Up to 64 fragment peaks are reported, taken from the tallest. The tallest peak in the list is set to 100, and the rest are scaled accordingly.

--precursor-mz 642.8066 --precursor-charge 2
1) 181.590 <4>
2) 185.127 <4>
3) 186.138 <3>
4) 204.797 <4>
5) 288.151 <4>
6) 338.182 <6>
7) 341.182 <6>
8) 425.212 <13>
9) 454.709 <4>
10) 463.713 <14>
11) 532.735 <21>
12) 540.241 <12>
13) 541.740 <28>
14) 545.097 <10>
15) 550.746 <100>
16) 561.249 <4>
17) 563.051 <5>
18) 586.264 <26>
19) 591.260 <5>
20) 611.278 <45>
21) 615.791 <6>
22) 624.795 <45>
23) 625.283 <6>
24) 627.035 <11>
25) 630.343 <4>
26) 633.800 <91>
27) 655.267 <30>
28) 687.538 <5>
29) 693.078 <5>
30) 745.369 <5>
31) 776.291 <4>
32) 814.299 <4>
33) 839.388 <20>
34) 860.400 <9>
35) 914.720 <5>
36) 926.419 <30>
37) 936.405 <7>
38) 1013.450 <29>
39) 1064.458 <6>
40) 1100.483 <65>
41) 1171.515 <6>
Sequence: LASSSK[+56.0262]DDSYR
Probability: 90%
Mods: propionylation on K6 | Molecular formula: C53H85N15O22 | Error: -0.6 ppm | Bonds covered: 9 of 10 | Residues the ladder does not order: Y10-R11
Labelled peaks: 185.127: b(2), 338.182: y(2), 341.182: b(4)-H2O, 425.212: y(3), 454.709: y(7)-H2O++, 463.713: y(7)++, 540.241: y(4), 541.740: y(9)-H2O++, 550.746: y(9)++, 586.264: y(10)++, 630.343: b(6), 633.800: prec-H2O++, 655.267: y(5), 745.369: b(7), 839.388: y(6), 860.400: b(8), 926.419: y(7), 1013.450: y(8), 1100.483: y(9), 1171.515: y(10)

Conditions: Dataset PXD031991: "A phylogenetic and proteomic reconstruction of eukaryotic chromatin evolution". Experimental condition: organism: Acanthamoeba castellanii; extract: acid-extracted histones. The peptides result from digestion with trypsin. Spectra from Orbitrap Fusion Lumos, fragmentation method CID.